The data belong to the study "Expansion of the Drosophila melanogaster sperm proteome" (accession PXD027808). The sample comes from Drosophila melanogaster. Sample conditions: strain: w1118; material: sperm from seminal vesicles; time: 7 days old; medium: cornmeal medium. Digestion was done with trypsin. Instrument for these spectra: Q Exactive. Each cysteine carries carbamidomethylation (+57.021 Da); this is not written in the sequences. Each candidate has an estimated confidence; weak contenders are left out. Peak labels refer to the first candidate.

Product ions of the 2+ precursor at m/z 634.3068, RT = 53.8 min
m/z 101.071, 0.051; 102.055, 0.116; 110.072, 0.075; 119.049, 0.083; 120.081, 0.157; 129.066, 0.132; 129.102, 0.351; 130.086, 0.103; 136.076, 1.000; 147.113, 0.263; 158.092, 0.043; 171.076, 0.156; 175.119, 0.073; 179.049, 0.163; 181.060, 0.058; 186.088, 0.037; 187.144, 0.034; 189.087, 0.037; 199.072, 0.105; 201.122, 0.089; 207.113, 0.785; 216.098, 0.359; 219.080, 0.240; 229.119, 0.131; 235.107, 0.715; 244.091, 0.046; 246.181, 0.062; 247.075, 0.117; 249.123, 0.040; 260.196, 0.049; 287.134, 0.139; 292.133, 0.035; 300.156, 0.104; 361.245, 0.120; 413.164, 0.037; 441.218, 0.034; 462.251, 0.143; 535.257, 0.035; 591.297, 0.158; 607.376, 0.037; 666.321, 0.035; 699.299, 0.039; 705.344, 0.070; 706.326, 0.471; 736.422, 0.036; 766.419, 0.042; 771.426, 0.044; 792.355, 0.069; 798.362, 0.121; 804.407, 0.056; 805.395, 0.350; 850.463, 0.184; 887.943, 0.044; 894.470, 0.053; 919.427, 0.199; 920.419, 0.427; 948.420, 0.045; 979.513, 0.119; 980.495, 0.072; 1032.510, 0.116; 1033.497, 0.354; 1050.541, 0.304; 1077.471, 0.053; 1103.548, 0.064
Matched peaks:
mz,ion
102.055,E immonium
129.102,y1-H2O
130.086,y1-NH3
136.076,Y immonium
147.113,y1
201.122,int LD-CO
207.113,a2
229.119,int LD
235.107,b2
246.181,y2
300.156,int ALD
462.251,y4
591.297,y5
706.326,y6
805.395,y7
920.419,y8
1033.497,y9
Peptide: YALDVN(deam)ESEVK
Estimated confidence: 99%
Not ruled out: -
Elemental formula: C55H86N12O22
Theoretical neutral mass: 1266.5980 Da
Precursor error: +0.9 ppm
Intensity explained: 57%
Cleavages seen: 8 of 10
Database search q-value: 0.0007
Protein: Glutamate dehydrogenase (bb8, Q9VCN3)
Species: Drosophila melanogaster